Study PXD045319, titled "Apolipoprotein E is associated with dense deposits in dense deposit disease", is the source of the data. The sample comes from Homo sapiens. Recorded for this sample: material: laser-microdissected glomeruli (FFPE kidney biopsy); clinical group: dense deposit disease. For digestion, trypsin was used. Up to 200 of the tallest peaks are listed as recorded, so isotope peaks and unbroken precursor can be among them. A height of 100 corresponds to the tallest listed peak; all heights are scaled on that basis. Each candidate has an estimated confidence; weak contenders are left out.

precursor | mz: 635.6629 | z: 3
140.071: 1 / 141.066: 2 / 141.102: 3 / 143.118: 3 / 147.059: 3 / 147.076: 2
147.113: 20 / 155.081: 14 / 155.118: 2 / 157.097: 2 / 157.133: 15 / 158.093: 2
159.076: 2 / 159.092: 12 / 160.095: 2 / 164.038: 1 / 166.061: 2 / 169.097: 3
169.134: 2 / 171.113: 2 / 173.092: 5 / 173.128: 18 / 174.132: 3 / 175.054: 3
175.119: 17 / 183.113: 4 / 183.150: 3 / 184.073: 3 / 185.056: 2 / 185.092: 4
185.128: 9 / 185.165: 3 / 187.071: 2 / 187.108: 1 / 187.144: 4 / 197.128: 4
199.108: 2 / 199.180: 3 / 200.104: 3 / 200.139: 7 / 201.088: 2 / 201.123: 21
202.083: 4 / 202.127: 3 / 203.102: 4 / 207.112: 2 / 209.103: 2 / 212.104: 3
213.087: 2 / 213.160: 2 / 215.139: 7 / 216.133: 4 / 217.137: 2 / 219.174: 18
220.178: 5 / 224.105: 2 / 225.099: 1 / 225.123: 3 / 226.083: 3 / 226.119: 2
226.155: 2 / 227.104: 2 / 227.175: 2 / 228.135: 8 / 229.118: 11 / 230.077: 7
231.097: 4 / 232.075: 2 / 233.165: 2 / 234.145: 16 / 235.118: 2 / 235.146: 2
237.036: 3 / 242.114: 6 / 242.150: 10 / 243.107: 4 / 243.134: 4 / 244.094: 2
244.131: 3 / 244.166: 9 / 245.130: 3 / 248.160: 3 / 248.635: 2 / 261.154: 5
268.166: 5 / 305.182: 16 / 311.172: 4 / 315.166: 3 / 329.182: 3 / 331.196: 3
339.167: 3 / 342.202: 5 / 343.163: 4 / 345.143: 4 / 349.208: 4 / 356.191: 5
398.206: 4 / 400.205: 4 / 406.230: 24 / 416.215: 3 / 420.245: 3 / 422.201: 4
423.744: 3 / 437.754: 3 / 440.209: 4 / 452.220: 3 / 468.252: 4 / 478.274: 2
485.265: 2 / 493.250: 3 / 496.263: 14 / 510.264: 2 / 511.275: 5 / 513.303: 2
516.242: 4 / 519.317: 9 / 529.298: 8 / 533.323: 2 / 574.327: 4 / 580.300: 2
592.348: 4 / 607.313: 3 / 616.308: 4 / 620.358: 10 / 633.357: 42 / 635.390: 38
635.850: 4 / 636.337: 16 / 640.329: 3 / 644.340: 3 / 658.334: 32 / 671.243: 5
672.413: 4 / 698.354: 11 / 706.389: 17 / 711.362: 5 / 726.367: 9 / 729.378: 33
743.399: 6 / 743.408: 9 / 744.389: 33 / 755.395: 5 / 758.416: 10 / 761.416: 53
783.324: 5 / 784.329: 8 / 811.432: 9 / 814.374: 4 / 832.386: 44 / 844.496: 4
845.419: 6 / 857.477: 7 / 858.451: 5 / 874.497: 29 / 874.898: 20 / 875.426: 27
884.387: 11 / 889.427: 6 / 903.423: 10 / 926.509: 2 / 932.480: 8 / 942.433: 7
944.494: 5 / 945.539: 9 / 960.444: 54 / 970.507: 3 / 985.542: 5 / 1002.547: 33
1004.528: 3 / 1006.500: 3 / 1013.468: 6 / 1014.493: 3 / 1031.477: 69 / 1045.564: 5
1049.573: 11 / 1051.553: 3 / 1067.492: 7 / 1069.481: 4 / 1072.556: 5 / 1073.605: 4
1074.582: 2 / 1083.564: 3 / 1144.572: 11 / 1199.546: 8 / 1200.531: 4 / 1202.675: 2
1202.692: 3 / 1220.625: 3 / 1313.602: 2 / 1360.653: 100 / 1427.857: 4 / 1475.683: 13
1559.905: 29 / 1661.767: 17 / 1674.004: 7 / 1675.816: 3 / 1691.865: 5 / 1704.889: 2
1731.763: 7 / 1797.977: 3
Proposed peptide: KDATLEACAGALQNLTASK (0.99)
PTMs: none
Formula: C79H137N23O29S
Mass error: -0.2 ppm
Intensity explained: 48%
Cleavages seen: 17 of 18
Protein's organism: Homo sapiens
Measured neutral mass: 1903.967 Da
Order not shown by the fragments: K1-D2
Fragment annotation:
ion	m/z
b11	1031.477
b10	960.444
y7	761.416
b8	832.386
y6	633.357
y10	1002.547
y7-NH3	744.389
b7	729.378
b6	658.334
y8	874.497
a9	875.426
y4	406.230
y1	147.113
y3	305.182
y2	234.145
internal AL-CO	157.133
internal AT-H2O	155.081
b12	1144.572
b9	903.423
internal LQ	242.150
y9	945.539
y5	519.317
internal AL	185.128
y7-H2O	743.408
internal NL	228.135
b5	529.298
internal TL	215.139
b10-H2O	942.433
y8-NH3	857.477
internal NL-CO	200.139
b11-H2O	1013.468
b7-H2O	711.362
b7-H2O²⁺	356.191
internal AT	173.092
internal TL-CO	187.144
internal LE	243.134
b8-H2O	814.374
internal TL-H2O	197.128
a2	216.133
y11	1073.605
b11²⁺	516.242
b4-H2O	398.206
internal NLT-H2O	311.172
internal QN	243.107
b9²⁺	452.220
b3	315.166
internal AC	175.054
b2	244.131
b4	416.215
internal NLT	329.182
internal AGA	200.104
b6-H2O	640.329
internal AC-CO	147.059
y8²⁺	437.754
internal LE-H2O	225.123
b2-H2O	226.119
internal AS	159.076
internal AS-H2O	141.066
y2 isotope	235.146
internal CAG	232.075
b2-NH3	227.104
internal EA	201.088
internal DA	187.071